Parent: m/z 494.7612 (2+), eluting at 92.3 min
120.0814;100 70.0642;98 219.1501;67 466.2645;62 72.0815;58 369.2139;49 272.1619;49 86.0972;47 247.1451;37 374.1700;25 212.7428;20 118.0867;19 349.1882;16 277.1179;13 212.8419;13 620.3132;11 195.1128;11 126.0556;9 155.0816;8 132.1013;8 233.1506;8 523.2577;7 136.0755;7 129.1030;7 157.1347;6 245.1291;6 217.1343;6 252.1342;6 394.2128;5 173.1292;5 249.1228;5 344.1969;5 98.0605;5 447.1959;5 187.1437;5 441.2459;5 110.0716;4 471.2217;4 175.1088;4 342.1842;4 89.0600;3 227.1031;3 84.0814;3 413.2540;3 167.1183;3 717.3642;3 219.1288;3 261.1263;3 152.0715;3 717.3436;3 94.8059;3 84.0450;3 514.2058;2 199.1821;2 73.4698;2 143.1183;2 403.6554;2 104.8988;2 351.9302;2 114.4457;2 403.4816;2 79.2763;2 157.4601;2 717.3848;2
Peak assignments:
* 70.06 = imm(P)
* 72.08 = imm(V)
* 84.05 = imm(E-18)
* 118.09 = y1
* 120.08 = imm(F)
* 155.08 = int. PG
* 167.12 = int. PP-28
* 175.11 = y2
* 195.11 = int. PP
* 219.15 = a2
* 227.10 = int. EP
* 247.15 = b2
* 249.12 = int. FE-28
* 252.13 = int. PPG
* 272.16 = y3
* 277.12 = int. FE
* 349.19 = int. PPPG
* 369.21 = y4
* 374.17 = int. FEP
* 394.21 = b3
* 466.26 = y5
* 523.26 = b4
* 620.31 = b5
* 717.36 = b6
Candidate sequences:
- FVFEPPPGV - 99%
Mass error: +1.3 ppm; Protein: Cytoplasmic dynein 1 heavy chain 1 (DYNC1H1, Q14204); Location: 4145-4153; Measured neutral mass: 987.508 Da; Residues the ladder does not order: F1-V2

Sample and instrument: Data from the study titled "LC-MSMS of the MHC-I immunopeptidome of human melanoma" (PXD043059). Sampled organism(s): Homo sapiens. Conditions of this sample: extract: MHC class I immunoprecipitated peptides. The peptides were analyzed without enzymatic digestion. Spectrometer: orbitrap.